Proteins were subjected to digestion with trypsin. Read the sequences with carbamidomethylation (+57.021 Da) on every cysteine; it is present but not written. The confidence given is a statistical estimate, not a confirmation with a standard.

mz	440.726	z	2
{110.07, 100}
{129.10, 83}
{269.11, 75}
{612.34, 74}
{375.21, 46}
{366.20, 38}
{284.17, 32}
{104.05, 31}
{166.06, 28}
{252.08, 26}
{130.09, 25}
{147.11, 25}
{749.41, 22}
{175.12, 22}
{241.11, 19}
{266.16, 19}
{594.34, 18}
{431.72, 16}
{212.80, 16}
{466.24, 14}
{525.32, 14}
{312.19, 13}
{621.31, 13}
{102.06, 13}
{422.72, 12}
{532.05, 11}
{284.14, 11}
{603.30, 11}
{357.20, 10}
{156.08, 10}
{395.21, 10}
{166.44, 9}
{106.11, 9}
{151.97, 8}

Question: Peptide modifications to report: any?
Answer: No modification to report.

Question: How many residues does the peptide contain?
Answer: Its length is 7 residues.

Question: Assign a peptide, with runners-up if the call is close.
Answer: {"MHSLQHK": "99%"}

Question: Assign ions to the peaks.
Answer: imm. H (110.07), y1-H2O (129.10), b2 (269.11), y5 (612.34), y6(2+) (375.21), y6-H2O(2+) (366.20), y2 (284.17), imm. M (104.05), y1-NH3 (130.09), y1 (147.11), y6 (749.41), a2 (241.11), y2-H2O (266.16), y5-H2O (594.34), precursor-H2O(2+) (431.72), HSLQ internal (466.24), y4 (525.32), y3-NH3 (395.21)

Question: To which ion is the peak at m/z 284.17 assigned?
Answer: m/z 284.17 is y2: the last 2 residues (HK), charge 1+.

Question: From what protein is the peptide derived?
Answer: Calpain-5 (Capn5, O08688), residues 439 to 445.